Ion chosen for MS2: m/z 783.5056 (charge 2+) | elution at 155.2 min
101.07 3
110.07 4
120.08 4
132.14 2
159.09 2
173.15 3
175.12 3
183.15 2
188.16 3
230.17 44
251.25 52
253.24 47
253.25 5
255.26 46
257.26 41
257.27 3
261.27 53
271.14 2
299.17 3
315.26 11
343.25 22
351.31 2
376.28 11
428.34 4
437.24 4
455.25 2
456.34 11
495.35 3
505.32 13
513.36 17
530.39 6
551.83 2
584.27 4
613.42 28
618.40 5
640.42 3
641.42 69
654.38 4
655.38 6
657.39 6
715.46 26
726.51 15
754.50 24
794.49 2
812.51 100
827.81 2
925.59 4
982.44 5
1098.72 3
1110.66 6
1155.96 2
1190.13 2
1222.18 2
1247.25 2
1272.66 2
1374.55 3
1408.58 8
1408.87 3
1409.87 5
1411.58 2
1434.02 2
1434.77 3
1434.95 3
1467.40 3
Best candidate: (+229.16)-LLGQIPPIEK(+229.16), probability 99%
Modified residues: a TMT 6/10/11-plex tag on the N-terminus and a TMT 6/10/11-plex tag on K10; Elemental formula: C68[13C]8H130N14[15N]2O18; Precursor error: +0.5 ppm; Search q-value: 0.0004; Protein: Dynein axonemal light chain 1 (MGAL_10B006083, A0A8B6GI86); Protein positions: 31-40; Species: Mytilus galloprovincialis; Neutral mass: 1564.997 Da; Order taken from the database: none
Annotation: y1 376.28 | y2 505.32 | y3 618.40 | y4 715.46 | y5 812.51 | y6 925.59 | b1 343.25 | b2 456.34 | b3 513.36 | b4 641.42 | b5 754.50 | y5-H2O 794.49 | b3-H2O 495.35 | a1 315.26 | a2 428.34 | a4 613.42 | a5 726.51 | internal LGQ 299.17 | internal PPIE 437.24 | imm. Q 101.07 | whole tag 230.17

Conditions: The sample was sourced from Mytilus galloprovincialis. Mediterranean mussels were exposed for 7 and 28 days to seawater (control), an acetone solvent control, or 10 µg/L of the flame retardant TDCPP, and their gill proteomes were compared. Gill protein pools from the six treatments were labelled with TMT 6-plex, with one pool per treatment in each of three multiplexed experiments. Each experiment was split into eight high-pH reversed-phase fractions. Protein cleavage by trypsin. These spectra were measured on LTQ Orbitrap Elite.